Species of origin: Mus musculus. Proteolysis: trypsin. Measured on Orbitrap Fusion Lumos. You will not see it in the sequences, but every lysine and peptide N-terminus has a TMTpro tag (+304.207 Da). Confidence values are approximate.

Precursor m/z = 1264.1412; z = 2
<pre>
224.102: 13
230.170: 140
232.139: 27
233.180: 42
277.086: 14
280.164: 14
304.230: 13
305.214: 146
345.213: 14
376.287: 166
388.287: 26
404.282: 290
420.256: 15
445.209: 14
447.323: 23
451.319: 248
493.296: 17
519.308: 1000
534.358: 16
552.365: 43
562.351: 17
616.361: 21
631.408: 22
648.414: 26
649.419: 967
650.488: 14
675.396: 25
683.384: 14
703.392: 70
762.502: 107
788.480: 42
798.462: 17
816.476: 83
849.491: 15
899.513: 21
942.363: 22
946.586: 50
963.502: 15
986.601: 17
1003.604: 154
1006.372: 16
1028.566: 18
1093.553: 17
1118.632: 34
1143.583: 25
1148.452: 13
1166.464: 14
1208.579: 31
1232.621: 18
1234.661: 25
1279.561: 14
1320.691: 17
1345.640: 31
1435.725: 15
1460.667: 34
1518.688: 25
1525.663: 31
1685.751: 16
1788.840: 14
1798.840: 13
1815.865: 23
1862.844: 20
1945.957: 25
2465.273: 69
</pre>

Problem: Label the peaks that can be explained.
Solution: 451.319: y1+ | 552.365: y2+ | 649.419: y3+ | 762.502: y4+ | 946.586: y6+ | 1003.604: y7+ | 1118.632: y8+ | 1320.691: y10+ | 1435.725: y11+ | 404.282: b1+ | 519.308: b2+ | 616.361: b3+ | 703.392: b4+ | 816.476: b5+ | 963.502: b6+ | 534.358: y2-H2O+ | 631.408: y3-H2O+ | 798.462: b5-H2O+ | 899.513: b6-CH4SO+ | 1143.583: b8-CH4SO+ | 1345.640: b10-CH4SO+ | 1460.667: b11-CH4SO+ | 376.287: a1+ | 675.396: a4+ | 788.480: a5+ | 277.086: internal-M[Oxidation]E | 445.209: internal-PSLM[Oxidation] | 305.214: tag ion

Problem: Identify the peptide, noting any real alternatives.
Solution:
1. VDPSLM[Oxidation]EDSDDGPSLPTK (0.99)

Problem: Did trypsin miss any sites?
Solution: None present.

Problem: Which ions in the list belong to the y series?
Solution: y1, y2, y3, y4, y6, y7, y8, y10 and y11.

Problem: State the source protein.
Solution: Protein RER1 (Rer1, Q9CQU3), residues 87 to 104.

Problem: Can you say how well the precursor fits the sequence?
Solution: Taking 1264.1401 as the calculated m/z, the error equals +0.9 ppm.